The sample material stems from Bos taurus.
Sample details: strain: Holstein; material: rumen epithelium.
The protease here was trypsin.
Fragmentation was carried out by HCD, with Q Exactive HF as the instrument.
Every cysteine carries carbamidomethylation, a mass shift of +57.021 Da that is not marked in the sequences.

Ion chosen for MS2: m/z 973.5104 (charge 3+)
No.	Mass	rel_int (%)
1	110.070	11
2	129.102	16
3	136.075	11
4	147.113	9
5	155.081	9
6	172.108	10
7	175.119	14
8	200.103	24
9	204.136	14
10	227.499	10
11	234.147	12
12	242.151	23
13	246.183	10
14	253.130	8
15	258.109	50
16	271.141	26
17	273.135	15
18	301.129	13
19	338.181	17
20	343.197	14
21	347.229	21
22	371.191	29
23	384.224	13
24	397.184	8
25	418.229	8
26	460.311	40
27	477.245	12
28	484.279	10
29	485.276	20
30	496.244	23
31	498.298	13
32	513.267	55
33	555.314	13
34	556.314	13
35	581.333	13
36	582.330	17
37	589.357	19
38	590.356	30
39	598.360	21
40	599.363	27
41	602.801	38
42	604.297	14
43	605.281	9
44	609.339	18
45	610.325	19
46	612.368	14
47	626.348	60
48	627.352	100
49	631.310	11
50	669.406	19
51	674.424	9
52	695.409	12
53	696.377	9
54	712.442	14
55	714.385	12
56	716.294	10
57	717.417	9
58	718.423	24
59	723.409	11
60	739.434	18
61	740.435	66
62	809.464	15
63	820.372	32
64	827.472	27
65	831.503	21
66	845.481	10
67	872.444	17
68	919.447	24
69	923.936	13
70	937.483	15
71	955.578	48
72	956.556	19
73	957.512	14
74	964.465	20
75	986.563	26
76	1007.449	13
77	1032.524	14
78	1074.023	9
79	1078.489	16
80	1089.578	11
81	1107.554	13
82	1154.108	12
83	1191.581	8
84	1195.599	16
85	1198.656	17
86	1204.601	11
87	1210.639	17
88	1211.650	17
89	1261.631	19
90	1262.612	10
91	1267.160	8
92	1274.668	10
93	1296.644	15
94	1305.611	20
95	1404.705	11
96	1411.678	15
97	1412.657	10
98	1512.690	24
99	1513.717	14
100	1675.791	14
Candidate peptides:
1) AADLQLEMTQEPHKKPDPSQPLLFGK (90%)
Modified residues: none
Monoisotopic mass: 2917.5008 Da
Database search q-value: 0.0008
Protein match: Branched-chain-amino-acid aminotransferase, mitochondrial (BCAT2, Q5EA40)
Location: 34-59
Order taken from the database: A1-D3, M8-K15, P16-D17, P18-Q20, P21-F24
Assigned peaks:
y1+	147.113
y2+	204.136
y6+	674.424
y9+	986.563
y11+	1198.656
y19++	1089.578
y20++	1154.108
y21++	1210.639
y22++	1274.668
b3+	258.109
b4+	371.191
y1-H2O+	129.102
y9-NH3++	485.276
a4+	343.197
imm H	110.070